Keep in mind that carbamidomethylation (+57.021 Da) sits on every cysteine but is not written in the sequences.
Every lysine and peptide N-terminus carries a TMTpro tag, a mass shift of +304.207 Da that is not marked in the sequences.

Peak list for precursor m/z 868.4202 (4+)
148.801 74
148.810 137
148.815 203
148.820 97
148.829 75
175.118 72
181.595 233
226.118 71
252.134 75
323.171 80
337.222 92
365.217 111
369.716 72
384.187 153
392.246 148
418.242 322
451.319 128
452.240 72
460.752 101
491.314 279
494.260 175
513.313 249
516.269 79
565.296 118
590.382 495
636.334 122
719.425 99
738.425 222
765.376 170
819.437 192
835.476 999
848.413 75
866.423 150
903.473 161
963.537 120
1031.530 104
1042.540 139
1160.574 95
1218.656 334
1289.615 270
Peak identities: y1 +R = 175.118 | y4 +PLQ = 513.313 | y6 +PQ = 738.425 | y6^2+ = 369.716 | y7 +P = 835.476 | y7^2+ = 418.242 | y8 +Q = 963.537 | y11 +PSA = 1218.656 | y20^2+ = 1042.540 | b1 +S = 392.246 | b2 +V = 491.314 | b3 +V = 590.382 | b4 +E = 719.425 | b6-H3PO4 = 903.473 | b7-H3PO4 = 1031.530 | b8-H3PO4 = 1160.574 | b9-H3PO4 = 1289.615 | int QP = 226.118 | int PPG = 252.134 | int QPP = 323.171 | int PPGL = 365.217 | int PSAQ = 384.187 | int PPGLE = 494.260 | int PPGLEA = 565.296
Suggested sequence: SVVES[+79.9663]DQEEPPGLEAAETPSAQPPQPLQR [confident]
Modifications: phosphorylation on S5
Molecular formula: C139[13C]7H234N37[15N]2O56P
Calculated mass: 3469.6575 Da
Precursor mass error: -1.7 ppm
Explained intensity: 71%
Cleavages seen: 11 of 28
Protein match: Serine/threonine-protein kinase WNK2 (Wnk2, Q3UH66)
Measured neutral mass: 3469.652 Da

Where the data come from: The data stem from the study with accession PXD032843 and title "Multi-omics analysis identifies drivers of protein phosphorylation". The analysed material came from Mus musculus. Conditions of this sample: strain: Collaborative Cross strains (mixed in multiplex); material: heart; treatment: fasted 6 hours; extract: Fe-NTA phosphopeptide enrichment; multiplexed samples: male and female mice of 58 Collaborative Cross strains plus pooled reference. Digest: trypsin. Fragmentation technique: HCD.